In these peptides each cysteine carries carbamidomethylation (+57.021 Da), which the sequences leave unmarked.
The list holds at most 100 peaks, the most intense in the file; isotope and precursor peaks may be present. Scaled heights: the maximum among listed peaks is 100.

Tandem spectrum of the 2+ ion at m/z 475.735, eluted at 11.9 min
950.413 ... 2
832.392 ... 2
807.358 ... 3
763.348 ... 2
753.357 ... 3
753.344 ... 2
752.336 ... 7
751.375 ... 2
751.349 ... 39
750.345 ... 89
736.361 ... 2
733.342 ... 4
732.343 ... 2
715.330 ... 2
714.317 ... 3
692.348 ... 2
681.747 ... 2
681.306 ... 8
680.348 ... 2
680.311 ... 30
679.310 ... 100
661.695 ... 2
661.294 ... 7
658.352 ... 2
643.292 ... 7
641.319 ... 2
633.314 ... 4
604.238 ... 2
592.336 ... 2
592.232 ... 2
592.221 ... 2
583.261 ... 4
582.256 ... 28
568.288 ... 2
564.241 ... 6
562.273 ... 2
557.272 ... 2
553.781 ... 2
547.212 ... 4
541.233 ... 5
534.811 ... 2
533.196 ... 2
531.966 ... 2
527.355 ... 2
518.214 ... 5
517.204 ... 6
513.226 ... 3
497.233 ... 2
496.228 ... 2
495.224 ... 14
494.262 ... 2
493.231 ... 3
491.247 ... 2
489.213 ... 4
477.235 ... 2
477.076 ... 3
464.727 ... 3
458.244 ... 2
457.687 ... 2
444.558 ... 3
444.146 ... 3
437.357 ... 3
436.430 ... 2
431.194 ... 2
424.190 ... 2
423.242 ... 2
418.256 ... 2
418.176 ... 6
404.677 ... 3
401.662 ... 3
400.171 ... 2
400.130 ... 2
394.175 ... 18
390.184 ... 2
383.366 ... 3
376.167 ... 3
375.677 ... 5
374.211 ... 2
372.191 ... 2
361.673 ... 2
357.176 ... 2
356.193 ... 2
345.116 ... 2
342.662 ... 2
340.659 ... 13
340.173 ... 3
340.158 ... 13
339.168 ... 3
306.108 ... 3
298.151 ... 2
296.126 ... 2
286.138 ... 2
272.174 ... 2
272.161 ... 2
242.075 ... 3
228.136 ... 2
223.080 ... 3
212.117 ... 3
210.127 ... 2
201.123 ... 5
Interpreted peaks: y3 +CSK (394.175) | y4 +T (495.224) | y5 +S (582.256) | y6 +P (679.310) | y6++ (340.158) | y7 +A (750.345) | y7++ (375.677) | b2 +TV (201.123) | b3 +A (272.161) | y3-H2O (376.167) | y5-H2O (564.241) | y6-H2O (661.294) | y7-H2O (732.343) | y8-NH3 (832.392) | internal PST (286.138) | internal APST (357.176) | y4 iso1 (496.228) | y5 iso1 (583.261) | y6 iso1 (680.311) | y7 iso1 (751.349)
Proposed peptide: TVAPSTCSK
Confidence in the match: high, 85%
Other contenders: ISAWCWK [very low, 10%]
Chemical formula: C38H67N11O15S | Cleavages seen: 5 of 8 | Observed mass: 949.455 Da

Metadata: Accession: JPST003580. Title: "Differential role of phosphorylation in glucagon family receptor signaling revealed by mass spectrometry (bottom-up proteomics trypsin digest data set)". The sample material stems from Homo sapiens. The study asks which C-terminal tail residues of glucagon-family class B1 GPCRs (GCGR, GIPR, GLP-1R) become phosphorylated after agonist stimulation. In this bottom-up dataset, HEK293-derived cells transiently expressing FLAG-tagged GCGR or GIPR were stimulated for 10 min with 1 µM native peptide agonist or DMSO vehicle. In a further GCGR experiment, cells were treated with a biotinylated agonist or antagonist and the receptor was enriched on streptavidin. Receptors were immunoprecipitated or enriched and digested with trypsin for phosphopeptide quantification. Sample conditions: strain: FreeStyle 293-F; material: cells; treatment: glucagon (1-29); dose: 1 µM; time: 10 min. The peptides come from proteins digested with trypsin.